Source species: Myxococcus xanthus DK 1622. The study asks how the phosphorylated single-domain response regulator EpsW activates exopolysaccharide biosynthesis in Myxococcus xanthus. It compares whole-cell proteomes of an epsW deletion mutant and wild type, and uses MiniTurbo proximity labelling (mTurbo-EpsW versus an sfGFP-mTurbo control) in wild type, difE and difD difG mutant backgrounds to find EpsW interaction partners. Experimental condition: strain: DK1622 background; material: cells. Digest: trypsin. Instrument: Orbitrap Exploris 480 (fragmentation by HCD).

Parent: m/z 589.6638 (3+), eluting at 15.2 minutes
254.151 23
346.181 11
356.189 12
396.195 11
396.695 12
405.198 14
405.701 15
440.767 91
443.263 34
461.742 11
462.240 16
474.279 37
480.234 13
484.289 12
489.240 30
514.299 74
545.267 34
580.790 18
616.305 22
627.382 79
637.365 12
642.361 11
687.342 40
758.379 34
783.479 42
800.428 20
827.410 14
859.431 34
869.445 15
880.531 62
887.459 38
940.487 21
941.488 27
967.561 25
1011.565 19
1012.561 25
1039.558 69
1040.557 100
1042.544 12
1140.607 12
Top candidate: SKAGVAQSASPGVLAAQPK, 0.90
Modified residues: none | Elemental formula: C76H131N23O25 | Precursor mass error: +0.5 ppm | Explained intensity: 46% | Cleavages seen: 7 of 18 | Organism: Myxococcus xanthus | Measured neutral mass: 1765.970 Da | Residues whose order the peaks leave open: S1-V5, S8-A9, G12-V13, L14-K19
Ions assigned: 627.382 is y6, 783.479 is y8, 880.531 is y9, 440.767 is y9++, 967.561 is y10, 484.289 is y10++, 443.263 is b5, 514.299 is b6, 642.361 is b7, 800.428 is b9, 887.459 is b10, 1140.607 is b13, 356.189 is b8-H2O++, 869.445 is b10-H2O, 254.151 is internal-PGV